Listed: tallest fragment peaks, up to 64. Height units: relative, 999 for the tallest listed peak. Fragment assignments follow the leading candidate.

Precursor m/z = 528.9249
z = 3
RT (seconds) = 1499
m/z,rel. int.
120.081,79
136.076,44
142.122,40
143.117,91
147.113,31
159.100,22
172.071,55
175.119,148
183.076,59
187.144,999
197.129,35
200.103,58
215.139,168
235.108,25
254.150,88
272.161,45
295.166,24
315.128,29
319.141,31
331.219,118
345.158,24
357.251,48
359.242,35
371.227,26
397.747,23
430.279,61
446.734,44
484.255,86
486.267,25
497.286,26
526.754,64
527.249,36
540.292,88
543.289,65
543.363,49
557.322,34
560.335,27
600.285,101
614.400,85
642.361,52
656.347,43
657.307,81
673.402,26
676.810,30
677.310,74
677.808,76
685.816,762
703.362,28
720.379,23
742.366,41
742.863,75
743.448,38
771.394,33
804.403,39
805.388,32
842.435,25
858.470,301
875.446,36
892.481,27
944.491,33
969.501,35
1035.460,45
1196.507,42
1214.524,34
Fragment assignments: 120.081 F immonium | 136.076 Y immonium | 172.071 internal GN | 175.119 y1 | 187.144 a2 | 197.129 b2-18 | 215.139 b2 | 254.150 b3-18 | 272.161 b3 | 319.141 internal GNF | 331.219 y2 | 446.734 y7^2 | 526.754 y8^2 | 540.292 y4-17 | 557.322 y4 | 600.285 y9^2 | 657.307 y10^2 | 676.810 y11-18^2 | 677.310 y11-17^2 | 677.808 y11-17^2 iso1 | 685.816 y11^2 | 720.379 y5 | 742.366 y12^2 | 804.403 y6-17 | 875.446 y7-17 | 1035.460 y8-17
Candidates, best first:
1. TLGNFC[+57.0215]ATYPERR - 99%
Molecular formula: C68H105N21O21S | Calculated mass: 1583.7515 Da | Mass error: +0.9 ppm | Bond coverage: 10 of 12 | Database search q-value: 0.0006 | Protein: Putative iron-sulfur cluster-binding protein (HMP0721_2473, E6MKD7) | Protein positions: 28-40 | Taxon: Pseudoramibacter alactolyticus

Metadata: Species in the dataset: Anaerostipes caccae and Pseudoramibacter alactolyticus. Proteomics of the chain-elongating bacteria Pseudoramibacter alactolyticus and Anaerostipes caccae grown on lactate with added acetate. For P. alactolyticus, the effect of leaving out acetate on the soluble proteome was also tested by comparing cultures grown on lactate with and without acetate. The sample: material: cells; time: mid-exponential phase. enzyme=trypsin. Spectra from Q Exactive, fragmentation method HCD.